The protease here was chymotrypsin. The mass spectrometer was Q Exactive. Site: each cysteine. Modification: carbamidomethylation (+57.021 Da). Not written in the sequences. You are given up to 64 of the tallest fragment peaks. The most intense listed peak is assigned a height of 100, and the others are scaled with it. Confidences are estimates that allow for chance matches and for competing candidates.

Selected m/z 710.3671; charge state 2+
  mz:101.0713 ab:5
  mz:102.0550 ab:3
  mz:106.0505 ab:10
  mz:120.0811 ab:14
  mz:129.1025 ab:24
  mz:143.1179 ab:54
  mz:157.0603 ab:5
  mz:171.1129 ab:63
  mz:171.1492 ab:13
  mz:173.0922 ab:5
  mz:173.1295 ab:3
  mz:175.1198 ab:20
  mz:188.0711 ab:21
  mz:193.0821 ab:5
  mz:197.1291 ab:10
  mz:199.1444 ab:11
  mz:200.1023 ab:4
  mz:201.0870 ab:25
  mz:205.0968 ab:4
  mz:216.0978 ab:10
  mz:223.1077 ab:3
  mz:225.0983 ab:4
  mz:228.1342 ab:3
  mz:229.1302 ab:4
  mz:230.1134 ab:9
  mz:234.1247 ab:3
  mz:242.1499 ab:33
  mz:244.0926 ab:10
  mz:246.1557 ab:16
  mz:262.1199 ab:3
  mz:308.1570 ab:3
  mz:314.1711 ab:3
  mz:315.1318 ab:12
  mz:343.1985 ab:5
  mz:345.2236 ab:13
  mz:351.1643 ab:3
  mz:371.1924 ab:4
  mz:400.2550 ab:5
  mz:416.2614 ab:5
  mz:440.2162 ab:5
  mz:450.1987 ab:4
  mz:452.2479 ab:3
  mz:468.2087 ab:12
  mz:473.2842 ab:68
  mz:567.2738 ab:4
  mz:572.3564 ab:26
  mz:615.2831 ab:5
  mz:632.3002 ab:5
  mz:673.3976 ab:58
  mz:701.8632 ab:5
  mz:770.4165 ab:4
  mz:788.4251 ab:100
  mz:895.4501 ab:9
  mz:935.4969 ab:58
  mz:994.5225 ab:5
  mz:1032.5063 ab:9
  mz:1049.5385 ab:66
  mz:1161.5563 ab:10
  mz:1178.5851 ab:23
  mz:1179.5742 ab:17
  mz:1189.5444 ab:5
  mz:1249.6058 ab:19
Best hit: GLAENFDTVGAVAR
ID confidence: 99%
Runners-up: none
Molecular formula: C61H98N18O21
Monoisotopic mass: 1418.7154 Da
Precursor error: +3.0 ppm
Cleavages seen: 12 of 13
Residues whose order the peaks leave open: G1-L2
Interpreted peaks:
* 102.0550 = imm(E)
* 120.0811 = imm(F)
* 143.1179 = a2
* 171.1129 = b2
* 173.0922 = AE-CO internal
* 175.1198 = y1
* 201.0870 = AE internal
* 216.0978 = EN-CO internal
* 228.1342 = VGA internal
* 229.1302 = y2-NH3
* 234.1247 = NF-CO internal
* 242.1499 = b3
* 244.0926 = EN internal
* 246.1557 = y2
* 262.1199 = NF internal
* 314.1711 = LAE internal
* 315.1318 = AEN internal
* 343.1985 = a4
* 345.2236 = y3
* 371.1924 = b4
* 416.2614 = y4
* 468.2087 = b5-NH3
* 473.2842 = y5
* 572.3564 = y6
* 615.2831 = b6-NH3
* 632.3002 = b6
* 673.3976 = y7
* 770.4165 = y8-H2O
* 788.4251 = y8
* 935.4969 = y9
* 1032.5063 = y10-NH3
* 1049.5385 = y10
* 1161.5563 = y11-NH3
* 1178.5851 = y11
* 1249.6058 = y12